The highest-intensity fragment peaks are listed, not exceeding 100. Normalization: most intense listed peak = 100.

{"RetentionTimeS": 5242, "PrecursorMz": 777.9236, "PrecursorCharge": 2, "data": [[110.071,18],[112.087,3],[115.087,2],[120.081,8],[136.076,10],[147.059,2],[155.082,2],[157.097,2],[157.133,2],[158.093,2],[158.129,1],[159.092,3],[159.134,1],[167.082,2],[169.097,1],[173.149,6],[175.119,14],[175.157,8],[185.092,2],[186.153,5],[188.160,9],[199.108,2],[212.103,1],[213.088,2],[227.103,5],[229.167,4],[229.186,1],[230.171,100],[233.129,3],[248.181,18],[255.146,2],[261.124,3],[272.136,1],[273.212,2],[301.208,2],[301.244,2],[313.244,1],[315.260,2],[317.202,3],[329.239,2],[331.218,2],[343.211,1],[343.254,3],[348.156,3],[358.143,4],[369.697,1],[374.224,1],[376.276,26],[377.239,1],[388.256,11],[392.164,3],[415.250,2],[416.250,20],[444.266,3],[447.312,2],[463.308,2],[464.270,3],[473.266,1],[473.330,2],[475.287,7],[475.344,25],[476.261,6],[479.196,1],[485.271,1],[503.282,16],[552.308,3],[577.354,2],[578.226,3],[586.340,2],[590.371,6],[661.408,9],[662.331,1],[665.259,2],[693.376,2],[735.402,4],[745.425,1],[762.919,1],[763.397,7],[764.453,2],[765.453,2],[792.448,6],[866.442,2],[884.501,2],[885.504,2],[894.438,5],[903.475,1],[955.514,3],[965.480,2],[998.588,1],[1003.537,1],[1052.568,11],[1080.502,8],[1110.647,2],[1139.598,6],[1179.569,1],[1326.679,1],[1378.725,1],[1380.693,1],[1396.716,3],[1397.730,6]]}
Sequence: (+229.16)-WSPYMADVK(+229.16)
Match confidence: high, 99%
Other candidates: none
Modifications: a TMT 6/10/11-plex tag on the N-terminus and a TMT 6/10/11-plex tag on K9
Molecular formula: C67[13C]8H113N13[15N]2O18S
Error: +0.6 ppm
Intensity explained: 57%
Cleavages seen: 8 of 8
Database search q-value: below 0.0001
Source protein: Ectopic P granules protein 5 homolog (EPG5, Q9HCE0)
Protein positions: 1920-1928
Protein's organism: Homo sapiens
Measured neutral mass: 1553.833 Da
Identified fragments: immonium Y at 136.08; immonium W at 159.09; cleaved tag at 230.17; SPY internal at 348.16; y1 at 376.28; a1 at 388.26; PYM internal at 392.16; b1 at 416.25; a2 at 475.29; y2 at 475.34; SPYM internal at 479.20; b2-H2O at 485.27; b2 at 503.28; PYMAD internal at 578.23; y3 at 590.37; y4 at 661.41; a4 at 735.40; b4 at 763.40; y5 at 792.45; a5 at 866.44; b5 at 894.44; y6 at 955.51; b6 at 965.48; y7 at 1052.57; b7 at 1080.50; y8 at 1139.60; b8 at 1179.57

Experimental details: The sample analysed here came from Homo sapiens. Sample conditions: strain: HUDEP2; material: cells; mixed conditions: wild type and HBB knockout. Cleavage enzyme: trypsin. Spectra were acquired by HCD fragmentation; the instrument was LTQ Orbitrap.